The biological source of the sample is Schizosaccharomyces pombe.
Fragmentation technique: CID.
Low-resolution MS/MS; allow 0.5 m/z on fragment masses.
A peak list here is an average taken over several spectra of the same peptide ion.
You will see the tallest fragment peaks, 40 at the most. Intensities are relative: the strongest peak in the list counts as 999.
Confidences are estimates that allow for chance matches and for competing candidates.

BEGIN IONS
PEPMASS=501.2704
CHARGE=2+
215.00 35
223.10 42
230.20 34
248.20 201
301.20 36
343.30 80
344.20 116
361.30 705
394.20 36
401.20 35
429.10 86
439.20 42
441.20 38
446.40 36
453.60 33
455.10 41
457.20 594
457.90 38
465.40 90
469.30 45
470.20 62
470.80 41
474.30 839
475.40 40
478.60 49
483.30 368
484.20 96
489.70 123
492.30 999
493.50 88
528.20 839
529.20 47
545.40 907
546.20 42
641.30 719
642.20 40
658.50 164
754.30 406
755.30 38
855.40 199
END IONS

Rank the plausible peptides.
C(pyrocam)AELAILTK
Probability: 99%

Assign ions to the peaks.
[(215.00, "b2"), (230.20, "y2-H2O"), (248.20, "y2"), (343.30, "y3-H2O"), (344.20, "b3 or y3-NH3"), (361.30, "y3"), (394.20, "y7^2"), (439.20, "b4-H2O"), (457.20, "b4"), (474.30, "y4"), (475.40, "y4+i"), (492.30, "prec-H2O^2"), (528.20, "b5"), (529.20, "b5+i"), (545.40, "y5"), (641.30, "b6"), (642.20, "b6+i"), (658.50, "y6"), (754.30, "b7"), (755.30, "b7+i"), (855.40, "b8")]

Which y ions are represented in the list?
y2, y3, y4, y5, y6 and y7.